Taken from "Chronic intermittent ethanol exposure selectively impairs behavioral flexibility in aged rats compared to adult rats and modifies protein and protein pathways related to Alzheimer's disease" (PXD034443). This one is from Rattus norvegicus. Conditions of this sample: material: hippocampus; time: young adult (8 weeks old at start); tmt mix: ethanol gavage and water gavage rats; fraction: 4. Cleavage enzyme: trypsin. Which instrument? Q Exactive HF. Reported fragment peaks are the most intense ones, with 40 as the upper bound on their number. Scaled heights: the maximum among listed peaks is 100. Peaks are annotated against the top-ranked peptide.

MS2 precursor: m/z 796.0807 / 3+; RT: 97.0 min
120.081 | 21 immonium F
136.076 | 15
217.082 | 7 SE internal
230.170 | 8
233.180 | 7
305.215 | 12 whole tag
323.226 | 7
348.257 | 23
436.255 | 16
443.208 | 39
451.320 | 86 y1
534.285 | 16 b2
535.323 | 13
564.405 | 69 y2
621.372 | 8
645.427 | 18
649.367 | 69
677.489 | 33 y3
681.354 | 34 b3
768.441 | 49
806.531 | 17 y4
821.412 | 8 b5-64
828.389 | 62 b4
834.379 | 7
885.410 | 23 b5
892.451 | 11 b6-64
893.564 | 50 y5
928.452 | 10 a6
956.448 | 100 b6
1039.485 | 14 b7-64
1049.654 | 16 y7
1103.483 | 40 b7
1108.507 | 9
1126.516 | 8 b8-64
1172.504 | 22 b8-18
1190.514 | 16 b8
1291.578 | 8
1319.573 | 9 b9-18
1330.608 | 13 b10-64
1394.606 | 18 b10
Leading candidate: [TMTpro]-NDFM[Oxidation]GAM[Oxidation]SFGVSELLK[TMTpro] (near certain, 99%)
Modifications: a TMTpro tag on the N-terminus, oxidation on M4, oxidation on M7 and a TMTpro tag on K16; Molecular formula: C93[13C]14H170N20[15N]4O32S2; Monoisotopic mass: 2385.2206 Da; Matched intensity: 71%; Species: Rattus norvegicus; Observed mass: 2385.220 Da